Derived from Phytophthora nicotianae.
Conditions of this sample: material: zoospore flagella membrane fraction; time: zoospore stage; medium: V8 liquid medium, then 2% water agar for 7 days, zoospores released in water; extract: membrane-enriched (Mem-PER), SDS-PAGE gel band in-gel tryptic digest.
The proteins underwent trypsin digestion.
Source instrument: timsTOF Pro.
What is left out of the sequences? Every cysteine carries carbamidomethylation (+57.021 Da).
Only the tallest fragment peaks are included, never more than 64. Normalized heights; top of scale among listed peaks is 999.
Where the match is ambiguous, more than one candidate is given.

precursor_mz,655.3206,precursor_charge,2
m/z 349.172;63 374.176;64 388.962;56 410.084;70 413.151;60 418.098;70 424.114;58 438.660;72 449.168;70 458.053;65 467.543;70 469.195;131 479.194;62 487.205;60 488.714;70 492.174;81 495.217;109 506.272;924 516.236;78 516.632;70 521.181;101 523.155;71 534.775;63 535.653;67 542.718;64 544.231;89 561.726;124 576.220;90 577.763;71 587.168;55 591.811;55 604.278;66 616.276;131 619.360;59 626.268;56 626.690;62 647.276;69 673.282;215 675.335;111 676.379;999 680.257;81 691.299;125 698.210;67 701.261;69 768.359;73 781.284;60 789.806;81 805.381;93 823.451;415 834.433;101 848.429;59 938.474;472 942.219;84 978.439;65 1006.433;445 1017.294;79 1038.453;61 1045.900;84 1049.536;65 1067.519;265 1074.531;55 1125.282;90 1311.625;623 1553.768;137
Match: ELEDFGLPFSR - probable
PTMs: none | Molecular formula: C60H88N14O19 | Theoretical neutral mass: 1308.6350 Da | Backbone bonds with an ion: 6 of 10 | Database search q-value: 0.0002 | Neutral mass: 1308.627 Da
Fragment assignments:
ion	m/z
int. EDFG	449.168
b4-H2O	469.195
b4	487.205
y4	506.272
y5	619.360
b6-H2O	673.282
y6	676.379
b6	691.299
y7	823.451
y8	938.474
y9	1067.519